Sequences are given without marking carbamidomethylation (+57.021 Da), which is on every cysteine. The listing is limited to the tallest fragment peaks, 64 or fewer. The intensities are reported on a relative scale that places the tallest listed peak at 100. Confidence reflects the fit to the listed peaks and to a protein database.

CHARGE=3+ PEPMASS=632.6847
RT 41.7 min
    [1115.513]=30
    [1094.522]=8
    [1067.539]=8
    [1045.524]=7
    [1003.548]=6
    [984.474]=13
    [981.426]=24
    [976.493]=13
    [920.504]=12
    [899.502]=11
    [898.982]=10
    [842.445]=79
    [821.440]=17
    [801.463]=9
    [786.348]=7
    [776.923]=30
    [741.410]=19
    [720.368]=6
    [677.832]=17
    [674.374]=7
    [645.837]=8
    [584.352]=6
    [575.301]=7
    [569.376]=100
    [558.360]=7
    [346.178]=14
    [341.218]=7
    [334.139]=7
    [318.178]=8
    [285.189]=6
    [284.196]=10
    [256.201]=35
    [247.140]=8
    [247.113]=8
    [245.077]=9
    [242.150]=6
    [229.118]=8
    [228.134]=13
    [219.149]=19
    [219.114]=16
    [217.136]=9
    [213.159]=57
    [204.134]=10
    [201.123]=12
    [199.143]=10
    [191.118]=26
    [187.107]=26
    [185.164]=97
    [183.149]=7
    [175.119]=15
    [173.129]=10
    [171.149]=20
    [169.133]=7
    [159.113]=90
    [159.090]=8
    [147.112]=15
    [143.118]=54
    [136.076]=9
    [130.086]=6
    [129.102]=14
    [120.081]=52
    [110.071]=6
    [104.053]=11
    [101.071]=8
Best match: VLMATNRPDTLDPALLR
Est. probability: 90%
Modifications: none
Mass error: +1.3 ppm
Share of listed intensity explained: 35%
Bonds covered: 6 of 16
Protein: 26S proteasome regulatory subunit 7 homolog A (RPT1A, Q9SSB5)
Precursor neutral mass: 1895.032 Da
What each peak is:
104.053,Imm-M
175.119,y1
185.164,a2
213.159,b2
285.189,y5 2+
569.376,y5
741.410,y13 2+
776.923,y14 2+
842.445,y15 2+
898.982,y16 2+

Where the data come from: Biological source: Arabidopsis thaliana. The sample: material: anthers; time: flower stage 12-15; genotype: wild type; extract: anti-FLAG immunoprecipitation. Enzymatic digestion was performed using trypsin. How were the spectra acquired? On LTQ, using HCD.